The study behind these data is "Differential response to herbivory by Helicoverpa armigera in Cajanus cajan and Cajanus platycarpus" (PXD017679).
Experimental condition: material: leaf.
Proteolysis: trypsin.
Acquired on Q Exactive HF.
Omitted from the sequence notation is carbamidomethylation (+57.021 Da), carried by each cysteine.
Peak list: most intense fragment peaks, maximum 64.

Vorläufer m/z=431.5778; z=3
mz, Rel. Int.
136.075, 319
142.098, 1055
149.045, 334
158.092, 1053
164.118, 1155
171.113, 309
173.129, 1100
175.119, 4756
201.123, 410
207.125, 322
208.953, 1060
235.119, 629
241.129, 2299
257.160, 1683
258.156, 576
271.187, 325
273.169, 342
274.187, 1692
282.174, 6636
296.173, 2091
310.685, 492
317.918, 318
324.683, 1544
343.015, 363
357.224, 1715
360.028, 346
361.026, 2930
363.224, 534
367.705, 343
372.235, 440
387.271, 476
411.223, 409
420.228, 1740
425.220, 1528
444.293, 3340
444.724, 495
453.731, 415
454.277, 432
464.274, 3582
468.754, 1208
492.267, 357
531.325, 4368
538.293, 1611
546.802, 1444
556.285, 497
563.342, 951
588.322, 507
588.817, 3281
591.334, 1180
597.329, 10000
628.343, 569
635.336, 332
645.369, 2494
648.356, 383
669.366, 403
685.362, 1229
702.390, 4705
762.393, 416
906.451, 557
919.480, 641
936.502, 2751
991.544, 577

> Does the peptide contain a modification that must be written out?
None.

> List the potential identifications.
VTRPHGNSGIVR
Reliability: 0.99
Could also be: n/a

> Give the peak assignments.
- 175.12: y1
- 274.19: y2
- 387.27: y3
- 444.29: y4
- 531.33: y5
- 645.37: y6
- 702.39: y7
- 420.23: y8++
- 936.50: y9
- 468.75: y9++
- 546.80: y10++
- 597.33: y11++
- 201.12: b2
- 357.22: b3
- 454.28: b4
- 591.33: b5
- 296.17: b5++
- 648.36: b6
- 324.68: b6++
- 762.39: b7
- 425.22: b8++
- 906.45: b9
- 453.73: b9++
- 158.09: y1-NH3
- 257.16: y2-NH3
- 628.34: y6-NH3
- 685.36: y7-NH3
- 411.22: y8-H2O++
- 919.48: y9-NH3
- 538.29: y10-NH3++
- 588.32: y11-H2O++
- 588.82: y11-NH3++
- 444.72: b9-H2O++
- 173.13: a2
- 563.34: a5
- 171.11: internal GI
- 207.13: internal PH-CO
- 235.12: internal PH
- 258.16: internal TR
- 492.27: internal TRPH